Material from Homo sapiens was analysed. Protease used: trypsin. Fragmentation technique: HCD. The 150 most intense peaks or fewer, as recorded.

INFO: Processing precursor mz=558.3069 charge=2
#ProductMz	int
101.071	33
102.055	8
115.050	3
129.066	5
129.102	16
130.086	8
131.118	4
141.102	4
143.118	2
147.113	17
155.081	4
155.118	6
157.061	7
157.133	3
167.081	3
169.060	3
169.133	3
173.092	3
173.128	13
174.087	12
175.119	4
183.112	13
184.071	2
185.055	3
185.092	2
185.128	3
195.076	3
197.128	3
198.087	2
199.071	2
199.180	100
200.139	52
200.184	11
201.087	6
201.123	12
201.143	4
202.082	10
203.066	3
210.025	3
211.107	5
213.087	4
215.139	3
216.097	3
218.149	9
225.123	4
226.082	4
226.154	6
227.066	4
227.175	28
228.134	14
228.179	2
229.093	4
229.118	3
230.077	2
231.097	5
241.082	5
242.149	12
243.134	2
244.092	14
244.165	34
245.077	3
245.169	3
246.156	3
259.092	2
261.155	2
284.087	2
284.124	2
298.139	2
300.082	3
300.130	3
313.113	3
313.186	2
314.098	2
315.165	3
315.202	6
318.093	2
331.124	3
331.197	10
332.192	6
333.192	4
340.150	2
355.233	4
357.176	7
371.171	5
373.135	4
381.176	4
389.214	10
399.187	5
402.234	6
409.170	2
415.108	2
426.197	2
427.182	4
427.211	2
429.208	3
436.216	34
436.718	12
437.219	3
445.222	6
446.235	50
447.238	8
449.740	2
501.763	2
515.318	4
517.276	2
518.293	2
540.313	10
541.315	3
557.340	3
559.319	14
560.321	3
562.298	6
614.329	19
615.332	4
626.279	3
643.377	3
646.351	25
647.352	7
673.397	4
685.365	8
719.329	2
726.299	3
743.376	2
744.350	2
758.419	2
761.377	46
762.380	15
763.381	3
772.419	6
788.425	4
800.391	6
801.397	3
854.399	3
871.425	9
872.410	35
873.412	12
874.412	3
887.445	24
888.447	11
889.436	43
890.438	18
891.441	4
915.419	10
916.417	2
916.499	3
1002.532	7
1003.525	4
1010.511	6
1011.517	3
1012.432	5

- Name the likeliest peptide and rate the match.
  LLQDSLGGNAK, fairly confident, 85%

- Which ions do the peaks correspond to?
  a2 (199.180), y2-H2O (200.139), y5 (446.235), y8 (761.377), y9 (889.436), y9-NH3 (872.410), y9-H2O²⁺ (436.216), imm(Q) (101.071), b2 (227.175), y7 (646.351), y9 isotope (890.438), y1 (147.113), y1-H2O (129.102), y8 isotope (762.380), int(LGG) (228.134), int(QD) (244.092), y9-H2O²⁺ isotope (436.718), y9-NH3 isotope (873.412), int(LQ) (242.149), y2-NH3 (201.123), a2 isotope (200.184), y4 (389.214), y9-H2O (871.425), y2 (218.149), y5 isotope (447.238), y1-NH3 (130.086), y7 isotope (647.352), int(LQD) (357.176), y9²⁺ (445.222), y3 (332.192), int(GGN) (229.093), b3 (355.233), y9 2nd isotope (891.441), y5-NH3 (429.208), int(GG) (115.050), int(QDS) (331.124), y3-NH3 (315.165), int(GGNA) (300.130), int(DS) (203.066), int(DS-H2O) (185.055), y8 2nd isotope (763.381), y9-H2O²⁺ 2nd isotope (437.219), int(QDS-H2O) (313.113), y9-NH3 2nd isotope (874.412), int(QD-CO) (216.097), b2 isotope (228.179), y8-NH3 (744.350), y10²⁺ (501.763)

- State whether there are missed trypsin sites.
  None.